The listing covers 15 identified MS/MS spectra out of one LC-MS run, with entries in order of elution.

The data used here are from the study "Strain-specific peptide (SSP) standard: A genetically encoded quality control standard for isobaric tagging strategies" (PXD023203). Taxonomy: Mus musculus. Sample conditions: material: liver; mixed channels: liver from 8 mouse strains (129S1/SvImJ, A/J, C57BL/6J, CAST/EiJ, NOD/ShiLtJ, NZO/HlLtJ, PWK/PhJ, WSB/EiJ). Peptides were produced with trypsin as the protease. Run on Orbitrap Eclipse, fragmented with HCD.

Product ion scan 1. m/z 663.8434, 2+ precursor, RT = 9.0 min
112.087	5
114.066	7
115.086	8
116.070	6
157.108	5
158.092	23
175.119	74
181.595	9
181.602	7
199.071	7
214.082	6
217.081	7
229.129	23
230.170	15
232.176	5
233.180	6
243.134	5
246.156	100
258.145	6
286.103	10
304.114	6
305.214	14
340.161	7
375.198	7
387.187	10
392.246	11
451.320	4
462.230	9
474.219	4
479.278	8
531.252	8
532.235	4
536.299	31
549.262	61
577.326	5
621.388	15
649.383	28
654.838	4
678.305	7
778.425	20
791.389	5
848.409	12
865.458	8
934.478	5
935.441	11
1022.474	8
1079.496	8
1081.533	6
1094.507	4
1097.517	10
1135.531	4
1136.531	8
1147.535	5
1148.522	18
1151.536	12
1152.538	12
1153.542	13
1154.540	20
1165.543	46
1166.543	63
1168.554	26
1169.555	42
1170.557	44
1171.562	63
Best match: [+304.2071]-SSGLESSEAR
Reliability: 99%
Precursor mass error: -1.9 ppm | Taxon: Mus musculus
Marked peaks: {"immonium R-NH3": 112.087, "y1-H2O+": 157.108, "y1-NH3+": 158.092, "y1+": 175.119, "internal ES-H2O": 199.071, "internal ES": 217.081, "y2-NH3+": 229.129, "internal LE": 243.134, "y2+": 246.156, "internal SGL": 258.145, "internal ESS-H2O": 286.103, "internal ESS": 304.114, "intact tag": 305.214, "y3+": 375.198, "internal SGLE": 387.187, "b1+": 392.246, "y4+": 462.230, "b2+": 479.278, "y5-H2O+": 531.252, "y5-NH3+": 532.235, "b3+": 536.299, "y5+": 549.262, "a4+": 621.388, "b4+": 649.383, "p-H2O++": 654.838, "y6+": 678.305, "b5+": 778.425, "y7+": 791.389, "y8+": 848.409, "b6+": 865.458, "b7-H2O+": 934.478, "y9+": 935.441, "b8+": 1081.533}

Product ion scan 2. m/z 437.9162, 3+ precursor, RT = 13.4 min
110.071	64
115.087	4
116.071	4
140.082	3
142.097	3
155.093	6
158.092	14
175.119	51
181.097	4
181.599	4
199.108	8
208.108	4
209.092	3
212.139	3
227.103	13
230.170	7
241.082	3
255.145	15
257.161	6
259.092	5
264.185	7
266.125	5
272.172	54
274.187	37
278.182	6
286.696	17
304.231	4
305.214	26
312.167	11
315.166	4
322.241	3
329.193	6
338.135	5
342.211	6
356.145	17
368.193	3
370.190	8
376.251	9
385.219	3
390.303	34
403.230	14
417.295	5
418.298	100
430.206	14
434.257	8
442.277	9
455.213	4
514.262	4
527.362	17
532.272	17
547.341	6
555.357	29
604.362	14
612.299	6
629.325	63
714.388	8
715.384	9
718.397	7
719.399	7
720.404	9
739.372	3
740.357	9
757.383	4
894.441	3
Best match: [+304.2071]-LHQPEEVR
Reliability: 99%
Precursor mass error: +0.0 ppm | Taxon: Mus musculus
Marked peaks: {"immonium H": 110.071, "y1-NH3+": 158.092, "y1+": 175.119, "internal PE-CO": 199.108, "internal PE-H2O": 209.092, "internal PE": 227.103, "internal EE-H2O": 241.082, "y2-NH3+": 257.161, "internal EE": 259.092, "internal HQ": 266.125, "y2+": 274.187, "b2++": 278.182, "intact tag": 305.214, "y5++": 315.166, "internal PEE-H2O": 338.135, "b3++": 342.211, "internal PEE": 356.145, "y6-H2O++": 370.190, "y3-H2O+": 385.219, "a1+": 390.303, "y3+": 403.230, "b1+": 418.298, "internal PEEV": 455.213, "y4-H2O+": 514.262, "a2+": 527.362, "y4+": 532.272, "b2+": 555.357, "y5-NH3+": 612.299, "y5+": 629.325, "y6-H2O+": 739.372, "y6-NH3+": 740.357, "y6+": 757.383, "y7+": 894.441}

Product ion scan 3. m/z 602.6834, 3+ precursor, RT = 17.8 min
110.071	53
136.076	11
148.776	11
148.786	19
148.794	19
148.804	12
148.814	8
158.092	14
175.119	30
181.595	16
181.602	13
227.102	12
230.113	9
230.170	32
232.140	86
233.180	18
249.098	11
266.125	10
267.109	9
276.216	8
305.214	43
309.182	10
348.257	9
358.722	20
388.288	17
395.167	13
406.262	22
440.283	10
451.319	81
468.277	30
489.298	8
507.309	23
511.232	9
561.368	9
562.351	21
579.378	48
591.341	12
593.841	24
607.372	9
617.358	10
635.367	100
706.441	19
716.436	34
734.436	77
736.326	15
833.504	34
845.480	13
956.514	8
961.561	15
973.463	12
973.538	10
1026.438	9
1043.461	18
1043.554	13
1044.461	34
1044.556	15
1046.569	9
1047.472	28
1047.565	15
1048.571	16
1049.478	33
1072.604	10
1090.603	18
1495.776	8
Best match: [+304.2071]-TTQVVQEHQK[+304.2071]
Reliability: 99%
Precursor mass error: -0.5 ppm | Taxon: Mus musculus
Marked peaks: {"immonium H": 110.071, "internal TQ": 230.113, "internal EH-H2O": 249.098, "internal HQ": 266.125, "internal EH": 267.109, "intact tag": 305.214, "y3++": 358.722, "internal QEH": 395.167, "b1+": 406.262, "y1+": 451.319, "b2-H2O+": 489.298, "b2+": 507.309, "y2-H2O+": 561.368, "y2-NH3+": 562.351, "y2+": 579.378, "a3+": 607.372, "b3-H2O+": 617.358, "b3+": 635.367, "a4+": 706.441, "y3+": 716.436, "b4+": 734.436, "b5+": 833.504, "y4+": 845.480, "y5-NH3+": 956.514, "b6+": 961.561, "y5+": 973.538, "y6+": 1072.604, "b7+": 1090.603}

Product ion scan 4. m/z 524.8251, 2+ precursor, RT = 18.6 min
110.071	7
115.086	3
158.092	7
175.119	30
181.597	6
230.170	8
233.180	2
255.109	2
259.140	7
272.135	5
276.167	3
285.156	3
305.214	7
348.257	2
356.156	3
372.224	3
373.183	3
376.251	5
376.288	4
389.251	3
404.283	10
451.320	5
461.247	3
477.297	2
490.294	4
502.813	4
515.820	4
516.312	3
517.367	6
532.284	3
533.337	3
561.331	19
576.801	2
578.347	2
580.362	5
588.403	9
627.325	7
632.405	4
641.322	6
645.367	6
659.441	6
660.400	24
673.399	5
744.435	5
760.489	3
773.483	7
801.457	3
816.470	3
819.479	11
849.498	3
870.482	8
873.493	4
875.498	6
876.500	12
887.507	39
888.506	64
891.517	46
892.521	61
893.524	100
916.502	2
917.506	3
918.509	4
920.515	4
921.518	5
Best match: [+304.2071]-AGGAVLTR
Reliability: 99%
Precursor mass error: -0.5 ppm | Taxon: Mus musculus
Marked peaks: {"y1-NH3+": 158.092, "y1+": 175.119, "y2-NH3+": 259.140, "y2+": 276.167, "intact tag": 305.214, "a1+": 348.257, "y3-NH3+": 372.224, "b1+": 376.251, "y3+": 389.251, "b3+": 490.294, "p-H2O++": 515.820, "p-NH3++": 516.312, "a4+": 533.337, "b4+": 561.331, "a5+": 632.405, "b5+": 660.400, "y7+": 673.399, "b6+": 773.483}

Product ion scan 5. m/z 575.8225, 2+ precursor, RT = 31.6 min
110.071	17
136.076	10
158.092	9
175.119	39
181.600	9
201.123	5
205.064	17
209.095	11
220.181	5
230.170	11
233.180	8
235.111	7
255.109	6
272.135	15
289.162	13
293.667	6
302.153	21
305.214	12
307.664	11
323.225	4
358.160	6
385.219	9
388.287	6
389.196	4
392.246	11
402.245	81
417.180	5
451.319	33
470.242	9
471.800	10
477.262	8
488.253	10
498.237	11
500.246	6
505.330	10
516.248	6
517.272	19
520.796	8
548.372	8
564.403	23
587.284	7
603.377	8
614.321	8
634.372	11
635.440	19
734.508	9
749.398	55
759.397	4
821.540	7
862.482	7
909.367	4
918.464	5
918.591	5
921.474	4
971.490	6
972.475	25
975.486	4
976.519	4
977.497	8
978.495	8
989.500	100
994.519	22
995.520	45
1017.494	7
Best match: [+304.2071]-SLEDLNR
Reliability: 99%
Precursor mass error: -0.9 ppm | Taxon: Mus musculus
Marked peaks: {"y1-NH3+": 158.092, "y1+": 175.119, "y2-NH3+": 272.135, "y2+": 289.162, "intact tag": 305.214, "internal LED": 358.160, "y3-NH3+": 385.219, "b1+": 392.246, "y3+": 402.245, "y4-NH3+": 500.246, "b2+": 505.330, "y4+": 517.272, "b3+": 634.372, "b4+": 749.398, "y6+": 759.397, "b5+": 862.482, "b6+": 976.519}

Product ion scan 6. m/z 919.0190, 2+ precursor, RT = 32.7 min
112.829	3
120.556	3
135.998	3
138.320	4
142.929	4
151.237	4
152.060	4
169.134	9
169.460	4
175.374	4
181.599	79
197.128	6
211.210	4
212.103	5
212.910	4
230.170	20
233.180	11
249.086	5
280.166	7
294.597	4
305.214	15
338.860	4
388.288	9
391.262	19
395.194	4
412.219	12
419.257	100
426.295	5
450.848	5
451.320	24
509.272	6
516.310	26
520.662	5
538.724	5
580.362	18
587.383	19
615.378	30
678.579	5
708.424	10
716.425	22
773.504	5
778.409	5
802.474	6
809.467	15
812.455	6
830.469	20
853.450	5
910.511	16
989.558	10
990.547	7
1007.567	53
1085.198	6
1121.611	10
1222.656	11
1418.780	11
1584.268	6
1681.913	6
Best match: [+304.2071]-NPVTNPTTQEK[+304.2071]
Reliability: 99%
Precursor mass error: -0.2 ppm | Taxon: Mus musculus
Marked peaks: {"internal PV-CO": 169.134, "internal PV": 197.128, "internal NP": 212.103, "intact tag": 305.214, "a1+": 391.262, "internal PVTN": 412.219, "b1+": 419.257, "y1+": 451.320, "internal PVTNP": 509.272, "b2+": 516.310, "y2+": 580.362, "a3+": 587.383, "b3+": 615.378, "y3+": 708.424, "b4+": 716.425, "a5+": 802.474, "y4+": 809.467, "b5-H2O+": 812.455, "b5+": 830.469, "y5+": 910.511, "y6-H2O+": 989.558, "y6-NH3+": 990.547, "y6+": 1007.567, "y7+": 1121.611, "y8+": 1222.656, "y10+": 1418.780}

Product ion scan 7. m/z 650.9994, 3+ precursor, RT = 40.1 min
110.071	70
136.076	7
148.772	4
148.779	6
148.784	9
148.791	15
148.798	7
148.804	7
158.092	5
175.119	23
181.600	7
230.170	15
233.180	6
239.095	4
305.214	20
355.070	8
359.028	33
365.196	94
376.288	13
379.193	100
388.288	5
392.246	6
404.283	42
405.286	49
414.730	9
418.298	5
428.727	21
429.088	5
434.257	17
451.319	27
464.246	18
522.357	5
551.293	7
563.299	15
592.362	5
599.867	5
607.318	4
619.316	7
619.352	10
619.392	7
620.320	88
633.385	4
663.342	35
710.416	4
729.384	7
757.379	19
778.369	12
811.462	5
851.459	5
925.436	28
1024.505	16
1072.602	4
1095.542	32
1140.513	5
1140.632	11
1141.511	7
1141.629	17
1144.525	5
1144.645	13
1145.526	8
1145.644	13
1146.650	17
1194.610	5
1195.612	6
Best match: [+304.2071]-EEGHVAVFDATNTTR
Reliability: 99%
Precursor mass error: -0.2 ppm | Taxon: Mus musculus
Marked peaks: {"immonium H": 110.071, "y1-NH3+": 158.092, "y1+": 175.119, "intact tag": 305.214, "internal GHVA": 365.196, "b4++": 379.193, "b5++": 428.727, "b1+": 434.257, "b6++": 464.246, "b2+": 563.299, "b3+": 620.320, "y6+": 663.342, "a4+": 729.384, "b4+": 757.379, "y7+": 778.369, "y8+": 925.436, "y9+": 1024.505, "y10+": 1095.542, "y11+": 1194.610, "y11+ iso1": 1195.612}

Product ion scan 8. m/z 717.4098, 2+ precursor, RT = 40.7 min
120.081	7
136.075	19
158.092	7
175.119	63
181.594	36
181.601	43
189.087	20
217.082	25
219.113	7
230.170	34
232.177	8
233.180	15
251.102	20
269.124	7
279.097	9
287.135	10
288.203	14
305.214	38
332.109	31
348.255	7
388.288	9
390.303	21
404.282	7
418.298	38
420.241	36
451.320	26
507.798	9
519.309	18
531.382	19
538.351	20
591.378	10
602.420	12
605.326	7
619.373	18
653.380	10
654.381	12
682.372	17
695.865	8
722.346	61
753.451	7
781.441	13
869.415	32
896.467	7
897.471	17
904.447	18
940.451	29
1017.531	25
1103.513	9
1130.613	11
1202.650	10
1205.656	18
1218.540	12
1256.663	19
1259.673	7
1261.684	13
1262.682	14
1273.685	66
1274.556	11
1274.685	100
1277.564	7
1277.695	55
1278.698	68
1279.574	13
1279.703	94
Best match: [+304.2071]-DVYVDSK[+304.2071]
Reliability: 90%
Precursor mass error: -0.6 ppm | Taxon: Mus musculus
Marked peaks: {"immonium Y": 136.075, "intact tag": 305.214, "b1+": 420.241, "y1+": 451.320, "b2+": 519.309, "y2+": 538.351, "y3+": 653.380, "a3+": 654.381, "b3+": 682.372, "a4+": 753.451, "b4+": 781.441, "b5+": 896.467}

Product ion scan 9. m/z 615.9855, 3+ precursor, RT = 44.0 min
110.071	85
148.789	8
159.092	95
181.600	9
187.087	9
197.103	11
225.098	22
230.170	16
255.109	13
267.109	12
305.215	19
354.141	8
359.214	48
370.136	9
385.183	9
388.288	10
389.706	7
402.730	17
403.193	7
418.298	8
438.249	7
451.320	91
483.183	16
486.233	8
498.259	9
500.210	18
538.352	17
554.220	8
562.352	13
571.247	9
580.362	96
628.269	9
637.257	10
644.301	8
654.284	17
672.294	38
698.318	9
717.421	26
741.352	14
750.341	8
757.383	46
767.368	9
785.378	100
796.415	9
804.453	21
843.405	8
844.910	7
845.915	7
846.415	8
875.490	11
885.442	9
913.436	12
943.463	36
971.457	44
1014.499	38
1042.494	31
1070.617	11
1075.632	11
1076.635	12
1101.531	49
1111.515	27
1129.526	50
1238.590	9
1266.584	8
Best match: [+42.0106]-ADRDATLWASHEK[+304.2071]
Reliability: 99%
Precursor mass error: +0.3 ppm | Taxon: Mus musculus
Marked peaks: {"immonium H": 110.071, "immonium W": 159.092, "internal SH-CO": 197.103, "internal SH": 225.098, "internal HE": 267.109, "intact tag": 305.215, "internal SHE": 354.141, "y3++": 359.214, "b3+": 385.183, "y4++": 402.730, "y5++": 438.249, "y1+": 451.320, "b4-NH3+": 483.183, "b8++": 486.233, "b4+": 500.210, "b5-NH3+": 554.220, "y2-H2O+": 562.352, "b5+": 571.247, "y2+": 580.362, "a6+": 644.301, "b6-H2O+": 654.284, "b6+": 672.294, "b12++": 698.318, "y3+": 717.421, "a7+": 757.383, "b7-H2O+": 767.368, "b7+": 785.378, "y4+": 804.453, "y5+": 875.490, "a8+": 943.463, "b8+": 971.457, "a9+": 1014.499, "b9+": 1042.494, "a10+": 1101.531, "b10-H2O+": 1111.515, "b10+": 1129.526, "a11+": 1238.590, "b11+": 1266.584}

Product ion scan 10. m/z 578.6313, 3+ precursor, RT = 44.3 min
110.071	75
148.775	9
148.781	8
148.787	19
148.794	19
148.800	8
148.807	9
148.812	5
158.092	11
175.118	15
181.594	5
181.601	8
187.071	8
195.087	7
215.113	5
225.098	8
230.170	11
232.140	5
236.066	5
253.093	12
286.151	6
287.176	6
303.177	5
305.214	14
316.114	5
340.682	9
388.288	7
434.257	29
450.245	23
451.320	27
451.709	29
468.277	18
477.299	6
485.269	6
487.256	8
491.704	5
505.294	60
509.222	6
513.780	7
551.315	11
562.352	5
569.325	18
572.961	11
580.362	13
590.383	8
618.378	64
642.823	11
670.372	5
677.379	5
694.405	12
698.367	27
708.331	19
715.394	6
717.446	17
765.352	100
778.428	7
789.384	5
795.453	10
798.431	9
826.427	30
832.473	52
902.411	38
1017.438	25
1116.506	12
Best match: [+304.2071]-EALVDHGEEFAGR
Reliability: 99%
Precursor mass error: +0.9 ppm
Marked peaks: {"immonium H": 110.071, "y1-NH3+": 158.092, "y1+": 175.118, "internal GE": 187.071, "internal HG": 195.087, "y2-NH3+": 215.113, "internal DH-CO": 225.098, "y2+": 232.140, "internal DH": 253.093, "y3-NH3+": 286.151, "y3+": 303.177, "intact tag": 305.214, "internal GEE": 316.114, "b1+": 434.257, "y4+": 450.245, "y8++": 451.709, "a2+": 477.299, "b6++": 485.269, "b2+": 505.294, "y9++": 509.222, "b7++": 513.780, "p-NH3+++": 572.961, "a3+": 590.383, "b3+": 618.378, "b9++": 642.823, "y6+": 708.331, "b4+": 717.446, "y7+": 765.352, "b5+": 832.473, "y8+": 902.411, "y9+": 1017.438, "y10+": 1116.506}

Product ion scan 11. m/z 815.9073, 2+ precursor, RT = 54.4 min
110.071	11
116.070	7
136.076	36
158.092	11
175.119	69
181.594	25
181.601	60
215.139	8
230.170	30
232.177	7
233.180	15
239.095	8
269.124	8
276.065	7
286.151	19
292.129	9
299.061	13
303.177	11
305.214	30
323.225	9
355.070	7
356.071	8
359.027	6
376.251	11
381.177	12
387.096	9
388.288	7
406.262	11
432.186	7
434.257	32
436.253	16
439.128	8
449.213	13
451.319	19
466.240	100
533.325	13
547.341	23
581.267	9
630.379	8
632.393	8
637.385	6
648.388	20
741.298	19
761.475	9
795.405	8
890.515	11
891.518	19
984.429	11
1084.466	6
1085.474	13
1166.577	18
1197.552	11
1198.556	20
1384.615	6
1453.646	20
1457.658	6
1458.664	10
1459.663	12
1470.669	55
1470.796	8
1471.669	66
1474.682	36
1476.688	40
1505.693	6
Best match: [+304.2071]-ELTLEC[+57.0215]DYQR
Reliability: 99%
Precursor mass error: +0.5 ppm | Taxon: Mus musculus
Marked peaks: {"immonium Y": 136.076, "y1-NH3+": 158.092, "y1+": 175.119, "y2-NH3+": 286.151, "y2+": 303.177, "intact tag": 305.214, "a1+": 406.262, "b1+": 434.257, "internal C[+57.0215]DY": 439.128, "y3-NH3+": 449.213, "y3+": 466.240, "b2+": 547.341, "y4+": 581.267, "b3-H2O+": 630.379, "b3+": 648.388, "y5+": 741.298, "b4+": 761.475, "b5+": 890.515, "y8+": 1084.466, "y9+": 1197.552}

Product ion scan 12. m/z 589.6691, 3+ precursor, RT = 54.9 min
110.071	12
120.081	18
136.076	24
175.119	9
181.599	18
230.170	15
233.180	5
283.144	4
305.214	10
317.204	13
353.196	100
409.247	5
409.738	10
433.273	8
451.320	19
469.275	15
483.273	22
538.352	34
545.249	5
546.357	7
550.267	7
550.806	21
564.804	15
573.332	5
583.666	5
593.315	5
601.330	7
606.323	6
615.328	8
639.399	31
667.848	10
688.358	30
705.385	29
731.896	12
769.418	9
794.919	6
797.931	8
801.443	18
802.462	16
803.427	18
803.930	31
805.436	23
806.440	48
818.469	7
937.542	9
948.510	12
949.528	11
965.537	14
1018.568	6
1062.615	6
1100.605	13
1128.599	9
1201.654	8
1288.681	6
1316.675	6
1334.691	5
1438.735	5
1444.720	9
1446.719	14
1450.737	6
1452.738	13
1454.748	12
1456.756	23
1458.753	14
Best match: [+304.2071]-REDIFYTSK[+304.2071]
Reliability: 99%
Precursor mass error: -0.3 ppm
Marked peaks: {"immonium F": 120.081, "immonium Y": 136.076, "intact tag": 305.214, "b3++": 353.196, "b4++": 409.738, "y1+": 451.320, "b5++": 483.273, "y2+": 538.352, "b6++": 564.804, "b2-NH3+": 573.332, "p-H2O+++": 583.666, "b7-H2O++": 606.323, "b7++": 615.328, "y3+": 639.399, "b3-NH3+": 688.358, "b3+": 705.385, "b4-NH3+": 801.443, "y4+": 802.462, "b4+": 818.469, "a5+": 937.542, "b5-NH3+": 948.510, "y5+": 949.528, "b5+": 965.537, "y6+": 1062.615, "a6+": 1100.605, "b6+": 1128.599, "y8-H2O+": 1288.681, "b8+": 1316.675}

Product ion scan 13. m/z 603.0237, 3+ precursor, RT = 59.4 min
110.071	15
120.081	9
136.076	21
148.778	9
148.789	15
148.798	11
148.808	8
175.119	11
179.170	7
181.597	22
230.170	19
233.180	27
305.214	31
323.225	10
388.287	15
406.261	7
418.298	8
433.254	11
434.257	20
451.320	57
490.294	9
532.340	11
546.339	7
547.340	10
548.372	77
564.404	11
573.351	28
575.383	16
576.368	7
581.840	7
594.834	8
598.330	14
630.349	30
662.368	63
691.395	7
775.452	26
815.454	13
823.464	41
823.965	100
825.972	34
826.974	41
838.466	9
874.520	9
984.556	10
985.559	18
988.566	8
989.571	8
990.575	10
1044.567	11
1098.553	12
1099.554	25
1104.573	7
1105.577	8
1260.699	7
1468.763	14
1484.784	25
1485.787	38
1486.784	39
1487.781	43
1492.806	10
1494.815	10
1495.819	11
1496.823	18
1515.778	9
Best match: [+304.2071]-EIDLVNRDPK[+304.2071]
Reliability: 99%
Precursor mass error: -0.2 ppm
Marked peaks: {"intact tag": 305.214, "a1+": 406.261, "b1+": 434.257, "y1+": 451.320, "b2+": 547.340, "y2+": 548.372, "y7++": 573.351, "b8++": 630.349, "b3+": 662.368, "b4+": 775.452, "b5+": 874.520, "b6+": 988.566, "b6+ iso1": 989.571, "b6+ iso2": 990.575}

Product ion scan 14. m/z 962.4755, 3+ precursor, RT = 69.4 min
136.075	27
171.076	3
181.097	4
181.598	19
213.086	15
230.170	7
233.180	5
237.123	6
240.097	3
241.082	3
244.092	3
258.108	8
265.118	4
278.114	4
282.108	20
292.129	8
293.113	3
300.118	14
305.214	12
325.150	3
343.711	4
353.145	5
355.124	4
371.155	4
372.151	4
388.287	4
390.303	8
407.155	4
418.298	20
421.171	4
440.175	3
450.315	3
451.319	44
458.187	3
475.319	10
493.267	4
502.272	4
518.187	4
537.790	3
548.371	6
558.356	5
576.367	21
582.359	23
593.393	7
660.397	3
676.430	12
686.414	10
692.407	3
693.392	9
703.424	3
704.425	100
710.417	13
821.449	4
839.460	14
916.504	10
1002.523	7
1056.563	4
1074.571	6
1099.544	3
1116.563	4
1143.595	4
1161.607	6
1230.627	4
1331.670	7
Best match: [+304.2071]-LGTQPDSASSTYQENYEQMK[+304.2071]
Reliability: 99%
Precursor mass error: +0.0 ppm | Taxon: Mus musculus
Marked peaks: {"immonium Y": 136.075, "internal PD": 213.086, "internal TY-CO": 237.123, "internal QE-H2O": 240.097, "internal EN": 244.092, "internal QE": 258.108, "internal TY": 265.118, "internal NY": 278.114, "internal PDS-H2O": 282.108, "internal YQ": 292.129, "internal YE": 293.113, "internal PDS": 300.118, "intact tag": 305.214, "internal PDSA": 371.155, "internal QEN": 372.151, "a1+": 390.303, "internal ENY": 407.155, "b1+": 418.298, "internal YQE": 421.171, "y1+": 451.319, "internal PDSAS": 458.187, "b2+": 475.319, "a3+": 548.371, "b3-H2O+": 558.356, "b3+": 576.367, "y2+": 582.359, "a4+": 676.430, "b4-H2O+": 686.414, "y3-H2O+": 692.407, "y3-NH3+": 693.392, "b4+": 704.425, "y3+": 710.417, "y4-H2O+": 821.449, "y4+": 839.460, "b6+": 916.504, "y5+": 1002.523, "b8-H2O+": 1056.563, "b8+": 1074.571, "y6-NH3+": 1099.544, "y6+": 1116.563, "b9-H2O+": 1143.595, "b9+": 1161.607, "b10-H2O+": 1230.627, "b11-H2O+": 1331.670}

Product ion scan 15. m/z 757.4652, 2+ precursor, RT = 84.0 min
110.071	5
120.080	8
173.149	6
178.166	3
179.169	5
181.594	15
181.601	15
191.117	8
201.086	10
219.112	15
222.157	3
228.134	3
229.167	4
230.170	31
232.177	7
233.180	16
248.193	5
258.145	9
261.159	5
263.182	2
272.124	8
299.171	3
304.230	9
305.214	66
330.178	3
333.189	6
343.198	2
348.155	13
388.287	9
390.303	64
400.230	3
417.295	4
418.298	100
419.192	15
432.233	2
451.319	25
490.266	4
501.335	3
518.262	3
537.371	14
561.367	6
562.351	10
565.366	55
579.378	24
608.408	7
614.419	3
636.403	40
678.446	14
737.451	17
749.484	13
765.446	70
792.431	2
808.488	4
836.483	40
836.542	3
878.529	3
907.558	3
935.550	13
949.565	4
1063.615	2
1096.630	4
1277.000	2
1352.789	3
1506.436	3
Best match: [+304.2071]-LFAEAVQK[+304.2071]
Reliability: 99%
Precursor mass error: -0.2 ppm | Taxon: Mus musculus
Marked peaks: {"immonium F": 120.080, "internal FA-CO": 191.117, "internal AE": 201.086, "internal FA": 219.112, "internal VQ": 228.134, "internal AEA": 272.124, "internal AVQ": 299.171, "intact tag": 305.214, "internal FAE": 348.155, "a1+": 390.303, "b1+": 418.298, "internal FAEA": 419.192, "y1+": 451.319, "a2+": 537.371, "y2-H2O+": 561.367, "y2-NH3+": 562.351, "b2+": 565.366, "y2+": 579.378, "a3+": 608.408, "b3+": 636.403, "y3+": 678.446, "a4+": 737.451, "y4+": 749.484, "b4+": 765.446, "a5+": 808.488, "b5+": 836.483, "y5+": 878.529, "a6+": 907.558, "b6+": 935.550, "y6+": 949.565, "b7+": 1063.615, "y7+": 1096.630}